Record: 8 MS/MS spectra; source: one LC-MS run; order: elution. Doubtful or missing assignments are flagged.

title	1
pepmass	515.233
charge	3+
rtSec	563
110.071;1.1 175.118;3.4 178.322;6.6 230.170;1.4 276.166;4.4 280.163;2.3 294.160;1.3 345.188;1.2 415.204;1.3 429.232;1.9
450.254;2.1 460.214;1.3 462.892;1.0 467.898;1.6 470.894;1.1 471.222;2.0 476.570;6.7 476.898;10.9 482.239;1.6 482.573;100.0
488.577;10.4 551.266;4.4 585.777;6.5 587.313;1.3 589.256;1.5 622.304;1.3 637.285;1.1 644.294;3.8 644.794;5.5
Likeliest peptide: [TMT6plex]-YGHNREDS[Phospho]TR [very strong]
Chemical formula: C57[13C]4H96N20[15N]O24P
Theoretical neutral mass: 1542.6779 Da
Bond coverage: 6 of 9
Labelled peaks: 175.118 = y_1; 276.166 = y_2; 450.254 = b_2; 587.313 = b_3; 294.160 = b_3^2; 429.232 = b_5^2; 551.266 = b_7^2; 345.188 = y_3-H3PO4; 460.214 = y_4-H3PO4; 589.256 = y_5-H3PO4; 585.777 = b_8-H3PO4^2; 482.573 = precursor-H3PO4^3; 110.071 = immonium H; 230.170 = cleaved tag

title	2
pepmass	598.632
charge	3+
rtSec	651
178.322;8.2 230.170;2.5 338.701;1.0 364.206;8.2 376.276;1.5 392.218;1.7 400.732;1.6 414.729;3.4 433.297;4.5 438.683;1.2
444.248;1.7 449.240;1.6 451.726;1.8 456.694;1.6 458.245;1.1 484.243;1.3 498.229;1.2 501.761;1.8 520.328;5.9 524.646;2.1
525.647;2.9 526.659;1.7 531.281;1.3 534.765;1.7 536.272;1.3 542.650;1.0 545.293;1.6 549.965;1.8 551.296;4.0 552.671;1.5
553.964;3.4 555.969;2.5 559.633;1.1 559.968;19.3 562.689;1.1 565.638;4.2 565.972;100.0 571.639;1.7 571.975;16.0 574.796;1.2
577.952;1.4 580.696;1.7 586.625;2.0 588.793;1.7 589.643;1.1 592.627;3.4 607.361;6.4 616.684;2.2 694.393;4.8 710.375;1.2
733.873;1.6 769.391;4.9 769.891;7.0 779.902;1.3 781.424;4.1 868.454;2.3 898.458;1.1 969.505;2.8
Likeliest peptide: [TMT6plex]-NRTGS[Phospho]TSSSSSGK[TMT6plex] [strong]; alternatively [TMT6plex]-NRT[Phospho]GSTSSSSSGK[TMT6plex] [very weak]
Chemical formula: C62[13C]8H123N20[15N]2O30P
Theoretical neutral mass: 1792.8722 Da
Bond coverage: 8 of 12
Labelled peaks under the best match: 376.276 = y_1; 433.297 = y_2; 520.328 = y_3; 607.361 = y_4; 694.393 = y_5; 781.424 = y_6; 868.454 = y_7; 969.505 = y_8; 364.206 = b_5-H3PO4^2; 414.729 = b_6-H3PO4^2; 458.245 = b_7-H3PO4^2; 498.229 = b_7-H2O^2; 501.761 = b_8-H3PO4^2; 588.793 = b_10-H3PO4^2; 565.972 = precursor-H3PO4^3; 592.627 = precursor-H2O^3; 230.170 = cleaved tag

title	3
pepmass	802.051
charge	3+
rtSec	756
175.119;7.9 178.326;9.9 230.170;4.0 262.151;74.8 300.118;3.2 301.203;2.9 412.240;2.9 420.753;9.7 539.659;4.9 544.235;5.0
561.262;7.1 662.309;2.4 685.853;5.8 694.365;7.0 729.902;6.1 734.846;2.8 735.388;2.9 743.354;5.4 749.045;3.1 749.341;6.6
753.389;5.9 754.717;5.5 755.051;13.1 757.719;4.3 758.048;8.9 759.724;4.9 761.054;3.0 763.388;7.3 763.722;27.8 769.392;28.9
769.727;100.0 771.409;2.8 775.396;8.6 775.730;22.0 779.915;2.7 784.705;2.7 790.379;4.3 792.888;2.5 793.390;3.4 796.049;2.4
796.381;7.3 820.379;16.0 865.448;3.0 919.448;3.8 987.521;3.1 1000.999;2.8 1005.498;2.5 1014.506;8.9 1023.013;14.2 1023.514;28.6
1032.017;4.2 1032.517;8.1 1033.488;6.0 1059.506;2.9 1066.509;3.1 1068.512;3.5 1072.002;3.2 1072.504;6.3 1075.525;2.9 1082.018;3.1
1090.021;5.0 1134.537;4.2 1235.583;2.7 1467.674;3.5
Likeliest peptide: [TMT6plex]-TRRQS[Phospho]SGSTTNVASTPSDSR [weak]; alternatively [TMT6plex]-T[Phospho]RRQSSGSTTNVASTPSDSR [weak]; alternatively [TMT6plex]-TRRQSSGS[Phospho]TTNVASTPSDSR [very weak]
Labelled peaks under the best match: 175.119 = y_1; 262.151 = y_2; 561.262 = y_5; 662.309 = y_6; 749.341 = y_7; 820.379 = y_8; 919.448 = y_9; 1033.488 = y_10; 1134.537 = y_11; 1235.583 = y_12; 743.354 = b_11^2; 792.888 = b_12^2; 1072.002 = b_18^2; 544.235 = y_5-NH3; 420.753 = b_5-H3PO4^2; 694.365 = b_11-H3PO4^2; 734.846 = b_11-NH3^2; 1023.013 = b_18-H3PO4^2; 769.392 = precursor-H3PO4^3; 796.049 = precursor-H2O^3; 796.381 = precursor-NH3^3; 300.118 = int(PSD); 230.170 = cleaved tag; 793.390 = b_12^2+i; 1023.514 = b_18-H3PO4^2+i; 1072.504 = b_18^2+i

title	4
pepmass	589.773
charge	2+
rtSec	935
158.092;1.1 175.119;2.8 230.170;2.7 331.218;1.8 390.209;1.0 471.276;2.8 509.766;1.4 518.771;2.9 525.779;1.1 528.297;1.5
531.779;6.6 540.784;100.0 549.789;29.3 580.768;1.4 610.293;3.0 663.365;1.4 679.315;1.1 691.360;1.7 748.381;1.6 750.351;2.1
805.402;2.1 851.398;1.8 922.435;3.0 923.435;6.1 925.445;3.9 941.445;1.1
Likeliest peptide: [TMT6plex]-TAS[Phospho]GYGGTR [very strong]
Chemical formula: C43[13C]4H77N13[15N]O19P
Theoretical neutral mass: 1177.5332 Da
Bond coverage: 4 of 8
Labelled peaks: 175.119 = y_1; 390.209 = y_4; 610.293 = y_6; 331.218 = b_1; 158.092 = y_1-NH3; 679.315 = y_7-H3PO4; 750.351 = y_8-H3PO4; 471.276 = b_3-H3PO4; 528.297 = b_4-H3PO4; 691.360 = b_5-H3PO4; 748.381 = b_6-H3PO4; 805.402 = b_7-H3PO4; 540.784 = precursor-H3PO4^2; 580.768 = precursor-H2O^2; 230.170 = cleaved tag

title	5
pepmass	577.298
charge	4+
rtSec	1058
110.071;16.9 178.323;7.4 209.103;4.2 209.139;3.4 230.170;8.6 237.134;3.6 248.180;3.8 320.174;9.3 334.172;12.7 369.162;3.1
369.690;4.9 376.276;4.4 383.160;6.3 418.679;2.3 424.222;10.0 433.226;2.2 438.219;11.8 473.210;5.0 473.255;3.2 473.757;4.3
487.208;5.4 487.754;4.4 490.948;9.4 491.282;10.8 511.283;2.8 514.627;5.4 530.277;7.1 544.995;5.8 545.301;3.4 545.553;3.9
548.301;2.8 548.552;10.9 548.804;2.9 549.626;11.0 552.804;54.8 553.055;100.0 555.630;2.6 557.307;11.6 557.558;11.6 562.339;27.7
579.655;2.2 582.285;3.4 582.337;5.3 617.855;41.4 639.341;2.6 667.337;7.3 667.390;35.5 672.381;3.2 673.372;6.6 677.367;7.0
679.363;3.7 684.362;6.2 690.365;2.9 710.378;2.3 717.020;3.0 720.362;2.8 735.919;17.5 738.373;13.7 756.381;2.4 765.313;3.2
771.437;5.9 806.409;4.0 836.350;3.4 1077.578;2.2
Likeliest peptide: [TMT6plex]-ENGIY[Phospho]SVTFTLLSGPSRR [weak]; alternatively [TMT6plex]-ENGIYS[Phospho]VTFTLLSGPSRR [very weak]
Labelled peaks under the best match: 617.855 = y_11^2; 667.390 = y_12^2; 473.255 = b_2; 530.277 = b_3; 552.804 = precursor-H3PO4^4; 230.170 = cleaved tag; 553.055 = precursor-H3PO4^4+i

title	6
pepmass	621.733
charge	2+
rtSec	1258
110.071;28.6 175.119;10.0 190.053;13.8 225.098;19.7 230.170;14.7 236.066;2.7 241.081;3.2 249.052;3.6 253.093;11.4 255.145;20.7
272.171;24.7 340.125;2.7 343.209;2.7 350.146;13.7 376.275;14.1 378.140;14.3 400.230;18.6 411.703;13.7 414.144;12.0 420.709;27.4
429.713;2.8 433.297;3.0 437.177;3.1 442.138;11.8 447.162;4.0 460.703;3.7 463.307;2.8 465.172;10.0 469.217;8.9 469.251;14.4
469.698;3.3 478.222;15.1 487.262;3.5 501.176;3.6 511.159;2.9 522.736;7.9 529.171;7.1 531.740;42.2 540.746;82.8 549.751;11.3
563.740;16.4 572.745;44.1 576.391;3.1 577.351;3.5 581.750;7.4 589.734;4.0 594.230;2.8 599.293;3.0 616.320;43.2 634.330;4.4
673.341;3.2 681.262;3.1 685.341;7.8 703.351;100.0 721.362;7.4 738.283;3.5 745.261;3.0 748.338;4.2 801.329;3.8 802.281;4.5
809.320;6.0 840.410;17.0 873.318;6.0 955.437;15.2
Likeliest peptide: [Acetyl]-M[Oxidation]DHSFS[Phospho]GAPR [strong]; alternatively [Acetyl]-M[Oxidation]DHS[Phospho]FSGAPR [very weak]
Chemical formula: C48H72N15O20PS
Theoretical neutral mass: 1241.4536 Da
Bond coverage: 8 of 9
Labelled peaks under the best match: 175.119 = y_1; 272.171 = y_2; 343.209 = y_3; 400.230 = y_4; 801.329 = y_7; 469.698 = y_8^2; 190.053 = b_1; 442.138 = b_3; 529.171 = b_4; 255.145 = y_2-NH3; 469.251 = y_5-H3PO4; 616.320 = y_6-H3PO4; 703.351 = y_7-H3PO4; 840.410 = y_8-H3PO4; 420.709 = y_8-H3PO4^2; 955.437 = y_9-H3PO4; 478.222 = y_9-H3PO4^2; 241.081 = b_2-CH4SO; 378.140 = b_3-CH4SO; 465.172 = b_4-CH4SO; 511.159 = b_4-H2O; 745.261 = b_6-H3PO4; 802.281 = b_7-H3PO4; 873.318 = b_8-H3PO4; 414.144 = a_3; 501.176 = a_4; 572.745 = precursor-H3PO4^2; 589.734 = precursor-CH4SO^2; 225.098 = int(HS); 253.093 = int(DH); 340.125 = int(DHS); 110.071 = immonium H

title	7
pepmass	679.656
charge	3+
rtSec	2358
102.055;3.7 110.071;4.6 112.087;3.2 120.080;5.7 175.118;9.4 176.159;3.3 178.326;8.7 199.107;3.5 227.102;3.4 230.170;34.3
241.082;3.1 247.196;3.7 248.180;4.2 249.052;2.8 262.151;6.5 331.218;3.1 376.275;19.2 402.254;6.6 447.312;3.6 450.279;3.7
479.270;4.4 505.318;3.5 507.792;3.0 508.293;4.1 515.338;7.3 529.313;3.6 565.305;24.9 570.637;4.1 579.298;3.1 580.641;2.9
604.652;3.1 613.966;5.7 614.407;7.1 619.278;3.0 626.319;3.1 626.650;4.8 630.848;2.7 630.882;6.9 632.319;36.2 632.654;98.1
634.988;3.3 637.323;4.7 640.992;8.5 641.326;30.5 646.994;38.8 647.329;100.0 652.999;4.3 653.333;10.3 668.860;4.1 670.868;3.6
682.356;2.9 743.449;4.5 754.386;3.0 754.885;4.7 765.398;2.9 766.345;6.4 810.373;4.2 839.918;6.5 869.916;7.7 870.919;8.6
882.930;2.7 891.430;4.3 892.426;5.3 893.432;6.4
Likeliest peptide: [TMT6plex]-TALVERDDFSSGTS[Phospho]SR [weak]; alternatively [TMT6plex]-TALVERDDFSS[Phospho]GTSSR [very weak]; alternatively [TMT6plex]-TALVERDDFSSGT[Phospho]SSR [very weak]; alternatively [TMT6plex]-TALVERDDFSSGTSS[Phospho]R [very weak]
Labelled peaks under the best match: 175.118 = y_1; 262.151 = y_2; 331.218 = b_1; 402.254 = b_2; 515.338 = b_3; 614.407 = b_4; 743.449 = b_5; 450.279 = b_6^2; 507.792 = b_7^2; 565.305 = b_8^2; 682.356 = b_10^2; 754.386 = b_12^2; 810.373 = y_8-H3PO4; 882.930 = b_15-H3PO4^2; 646.994 = precursor-H3PO4^3; 102.055 = immonium E; 112.087 = immonium R-NH3; 120.080 = immonium F; 230.170 = cleaved tag; 754.885 = b_12^2+i

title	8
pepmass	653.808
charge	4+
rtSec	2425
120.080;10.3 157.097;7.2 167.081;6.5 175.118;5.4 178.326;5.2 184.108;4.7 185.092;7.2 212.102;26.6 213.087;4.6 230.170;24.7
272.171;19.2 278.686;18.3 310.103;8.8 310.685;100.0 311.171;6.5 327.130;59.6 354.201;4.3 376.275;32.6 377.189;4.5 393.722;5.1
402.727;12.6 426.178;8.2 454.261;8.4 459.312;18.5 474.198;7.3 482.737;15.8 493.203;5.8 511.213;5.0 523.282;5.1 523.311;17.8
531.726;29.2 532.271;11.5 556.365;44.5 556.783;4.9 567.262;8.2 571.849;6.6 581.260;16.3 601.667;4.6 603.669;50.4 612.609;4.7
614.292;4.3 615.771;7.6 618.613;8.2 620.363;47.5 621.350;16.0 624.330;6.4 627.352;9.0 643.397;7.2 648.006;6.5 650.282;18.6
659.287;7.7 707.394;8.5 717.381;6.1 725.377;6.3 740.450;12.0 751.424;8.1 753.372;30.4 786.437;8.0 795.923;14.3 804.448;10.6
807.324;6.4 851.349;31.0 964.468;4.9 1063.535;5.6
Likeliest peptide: [TMT6plex]-SHS[Phospho]TEPNVSSFPNDPSPM[Oxidation]K[TMT6plex] [strong]; alternatively [TMT6plex]-SHST[Phospho]EPNVSSFPNDPSPM[Oxidation]K[TMT6plex] [very weak]
Chemical formula: C103[13C]8H173N26[15N]2O40PS
Theoretical neutral mass: 2611.2031 Da
Bond coverage: 9 of 18
Labelled peaks under the best match: 376.275 = y_1; 523.311 = y_2; 620.363 = y_3; 310.685 = y_3^2; 707.394 = y_4; 354.201 = y_4^2; 804.448 = y_5; 402.727 = y_5^2; 454.261 = b_2; 851.349 = b_5; 426.178 = b_5^2; 531.726 = b_7^2; 581.260 = b_8^2; 459.312 = y_2-CH4SO; 556.365 = y_3-CH4SO; 278.686 = y_3-CH4SO^2; 643.397 = y_4-CH4SO; 740.450 = y_5-CH4SO; 786.437 = y_5-H2O; 393.722 = y_5-H2O^2; 556.783 = y_8-H2O^2; 523.282 = b_3-H3PO4; 624.330 = b_4-H3PO4; 753.372 = b_5-H3PO4; 377.189 = b_5-H3PO4^2; 964.468 = b_7-H3PO4; 482.737 = b_7-H3PO4^2; 1063.535 = b_8-H3PO4; 532.271 = b_8-H3PO4^2; 615.771 = b_9-H2O^2; 659.287 = b_10-H2O^2; 157.097 = int(PS-CO); 167.081 = int(PS-H2O); 184.108 = int(PN-CO); 185.092 = int(PS); 212.102 = int(PN); 213.087 = int(DP); 311.171 = int(PNV); 327.130 = int(PND); 474.198 = int(FPND); 511.213 = int(PNDPS); 120.080 = immonium F; 230.170 = cleaved tag

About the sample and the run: The sample material stems from Mus musculus. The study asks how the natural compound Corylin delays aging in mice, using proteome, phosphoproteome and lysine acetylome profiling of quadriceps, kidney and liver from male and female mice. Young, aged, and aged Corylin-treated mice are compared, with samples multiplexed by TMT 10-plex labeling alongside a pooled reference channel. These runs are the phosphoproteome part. The sample: strain: C57BL/6J; material: quadriceps muscle; extract: TiO2 phosphopeptide enrichment (acetyl-lysine flow-through); sex: female; mixed groups: young, aged, aged + Corylin, pooled reference. The peptides come from proteins digested with trypsin. These spectra were measured on Orbitrap Fusion Lumos.